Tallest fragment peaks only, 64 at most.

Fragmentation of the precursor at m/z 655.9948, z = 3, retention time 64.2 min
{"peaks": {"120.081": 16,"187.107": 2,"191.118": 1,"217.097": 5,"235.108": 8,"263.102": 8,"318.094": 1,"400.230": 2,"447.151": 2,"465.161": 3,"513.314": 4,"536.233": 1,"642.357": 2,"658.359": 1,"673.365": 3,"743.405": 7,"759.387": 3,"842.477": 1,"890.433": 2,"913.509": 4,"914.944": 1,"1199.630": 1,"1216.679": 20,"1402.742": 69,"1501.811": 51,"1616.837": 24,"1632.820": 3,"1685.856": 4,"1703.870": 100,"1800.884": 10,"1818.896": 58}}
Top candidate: FDSDVGEFRAVTELGRPA
Assignment confidence: high
Molecular formula: C86H132N24O29 | Backbone bonds with an ion: 14 of 17 | Protein match: HLA class II histocompatibility antigen, DP beta 1 chain (HLA-DPB1, P04440) | Taxon: Homo sapiens | Residues whose order the peaks leave open: F8-R9, G15-R16, P17-A18
Identified fragments: 120.081 is immonium F | 187.107 is y2 | 235.108 is a2 | 263.102 is b2 | 318.094 is int(DSD) | 400.230 is y4 | 447.151 is b4-18 | 465.161 is b4 | 513.314 is y5 | 642.357 is y6 | 673.365 is y12^2 | 743.405 is y7 | 842.477 is y8 | 890.433 is b16^2 | 913.509 is y9 | 1216.679 is y11 | 1402.742 is y13 | 1501.811 is y14 | 1616.837 is y15 | 1685.856 is y16-18 | 1703.870 is y16 | 1800.884 is y17-18 | 1818.896 is y17

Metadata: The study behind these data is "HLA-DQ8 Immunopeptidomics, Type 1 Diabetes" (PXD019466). The origin of the sample is Homo sapiens. Sample details: material: B lymphoblastoid cells (EBV-transformed), HLA-DQ8 immunopurified peptides; extract: anti-HLA-DQ immunoaffinity, acid elution. A protease was not used on the sample before the peptides were measured. Spectra from Orbitrap Fusion.